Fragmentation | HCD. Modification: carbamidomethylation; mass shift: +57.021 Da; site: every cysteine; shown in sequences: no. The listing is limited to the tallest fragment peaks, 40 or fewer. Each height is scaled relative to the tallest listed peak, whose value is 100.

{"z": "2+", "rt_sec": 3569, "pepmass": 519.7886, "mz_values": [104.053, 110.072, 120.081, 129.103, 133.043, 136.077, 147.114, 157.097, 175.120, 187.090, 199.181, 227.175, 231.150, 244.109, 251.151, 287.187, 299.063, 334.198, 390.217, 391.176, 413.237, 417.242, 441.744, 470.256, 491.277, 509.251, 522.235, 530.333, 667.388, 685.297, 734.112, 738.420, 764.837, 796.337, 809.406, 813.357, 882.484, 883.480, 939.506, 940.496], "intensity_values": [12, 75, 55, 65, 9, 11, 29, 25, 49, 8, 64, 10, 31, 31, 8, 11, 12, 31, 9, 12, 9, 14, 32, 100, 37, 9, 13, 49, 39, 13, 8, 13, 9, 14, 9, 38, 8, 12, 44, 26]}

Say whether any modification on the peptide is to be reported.
No, there is none to report.

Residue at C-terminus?
R = arginine.

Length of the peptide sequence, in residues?
It has 10 residues.

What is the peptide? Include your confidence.
VGGSAHLLER
Confidence: 0.99

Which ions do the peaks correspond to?
mz,ion
470.256,y9++
110.072,imm. H
129.103,a2
199.181,internal LL-CO
175.120,y1
530.333,y4
939.506,y9
667.388,y5
441.744,y8++
334.198,y5++
157.097,b2
417.242,y3
738.420,y6
227.175,internal LL
509.251,b6
413.237,y7++
251.151,internal HL
882.484,y8

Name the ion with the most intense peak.
The ion y9++ gives the peak at m/z 470.256; it corresponds to the last 9 residues (GGSAHLLER), charge 2+.

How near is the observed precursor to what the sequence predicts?
The expected m/z is 519.7882, making the error +0.8 ppm.

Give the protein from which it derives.
Formin-2 (FMN2, Q9NZ56), residues 496 to 505.

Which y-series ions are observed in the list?
y1, y3, y4, y5, y6, y7, y8 and y9.